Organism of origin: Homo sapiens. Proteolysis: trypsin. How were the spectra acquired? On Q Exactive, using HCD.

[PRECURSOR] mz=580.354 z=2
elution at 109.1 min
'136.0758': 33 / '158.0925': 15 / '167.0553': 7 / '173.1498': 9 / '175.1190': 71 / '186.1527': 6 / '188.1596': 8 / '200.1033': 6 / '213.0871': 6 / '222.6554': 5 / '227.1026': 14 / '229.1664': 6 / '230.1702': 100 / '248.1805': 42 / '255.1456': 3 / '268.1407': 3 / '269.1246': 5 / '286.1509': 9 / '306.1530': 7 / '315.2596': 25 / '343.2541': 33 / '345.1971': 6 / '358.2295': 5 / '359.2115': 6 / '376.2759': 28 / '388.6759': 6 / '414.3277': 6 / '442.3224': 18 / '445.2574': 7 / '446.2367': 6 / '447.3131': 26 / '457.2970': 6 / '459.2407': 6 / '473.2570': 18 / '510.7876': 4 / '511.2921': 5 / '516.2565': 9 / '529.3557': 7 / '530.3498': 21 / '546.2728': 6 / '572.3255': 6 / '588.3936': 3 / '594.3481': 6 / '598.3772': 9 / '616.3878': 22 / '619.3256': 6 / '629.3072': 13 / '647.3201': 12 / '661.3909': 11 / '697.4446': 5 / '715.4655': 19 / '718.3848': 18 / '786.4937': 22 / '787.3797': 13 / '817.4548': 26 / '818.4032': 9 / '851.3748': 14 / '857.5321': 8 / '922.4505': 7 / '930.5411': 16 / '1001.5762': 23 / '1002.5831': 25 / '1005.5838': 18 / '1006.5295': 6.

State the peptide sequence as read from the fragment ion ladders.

At charge 2+, a precursor m/z of 580.354 gives a neutral mass of 1158.693 Da.

Take water plus a proton (19.018) as the start and read the y series from the C-terminus:
y1 175.1190: +156.1012 = R
y 445.2574: +270.1384 = a gap that could be N + R
y 718.3848: +273.1274 = a gap that could be C(+57.02) + L/I, or S + W
y 817.4548: +99.0700 = V
Beyond the last y ion, up to the whole peptide (MH+): 342.25 = L/I with the terminal +229.16

b ions in order from the N-terminus, measured from a proton (1.007):
b1 343.2541: +342.2468 = L/I with the terminal +229.16
b2 442.3224: +99.0683 = V
b3 529.3557: +87.0333 = S
b4 616.3878: +87.0321 = S
b6 786.4937: +170.1059 = a gap that could be A + V, or G + L/I
b7 857.5321: +71.0384 = A
Delta mass, final b ion to full peptide (MH+ minus water): 284.16 = a gap that could be Q + R

Joining the ladders at b 616.3878 and y 445.2574: 99.06 = V
Joining the ladders at b 786.4937 and y 445.2574: 71.04 = A
Joining the ladders at b 857.5321 and y 175.1190: 128.06 = Q

Assigned peptide (tmt)-LVSSVAAQR, theoretical mass 1158.692 Da. Telling L from I takes more than these masses.

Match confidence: 0.99
Annotated peaks:
230.1702 → intact tag
175.1190 → y1
343.2541 → b1
817.4548 → y8
315.2596 → a1
786.4937 → b6
616.3878 → b4
442.3224 → b2
718.3848 → y7
158.0925 → y1-NH3
598.3772 → b4-H2O
286.1509 → y2-NH3
857.5321 → b7
529.3557 → b3
445.2574 → y4
414.3277 → a2
697.4446 → b5-H2O
588.3936 → a4